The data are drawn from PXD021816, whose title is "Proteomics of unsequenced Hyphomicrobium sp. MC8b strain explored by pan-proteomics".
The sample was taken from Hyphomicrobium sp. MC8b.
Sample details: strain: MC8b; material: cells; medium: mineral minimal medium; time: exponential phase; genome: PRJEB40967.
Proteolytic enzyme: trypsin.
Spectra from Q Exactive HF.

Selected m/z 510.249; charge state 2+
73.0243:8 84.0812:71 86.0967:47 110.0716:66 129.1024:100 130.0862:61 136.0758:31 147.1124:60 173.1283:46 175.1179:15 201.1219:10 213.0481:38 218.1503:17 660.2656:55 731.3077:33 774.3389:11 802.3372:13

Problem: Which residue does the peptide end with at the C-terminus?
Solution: Lysine (K).

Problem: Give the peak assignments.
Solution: 147.1124: y1; 218.1503: y2; 660.2656: b5; 731.3077: b6; 802.3372: b7; 129.1024: y1-H2O; 130.0862: y1-NH3; 201.1219: y2-NH3; 84.0812: immonium K-NH3

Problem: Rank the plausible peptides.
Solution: RDWSDAAAK
Reliability: secure, 99%

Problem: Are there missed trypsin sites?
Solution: Number missed: 1, directly after R1.

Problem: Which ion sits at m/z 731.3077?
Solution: The annotation at m/z 731.3077 is b6, which stands for the first 6 residues (RDWSDA), charge 1+.

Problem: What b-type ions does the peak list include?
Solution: b5, b6 and b7.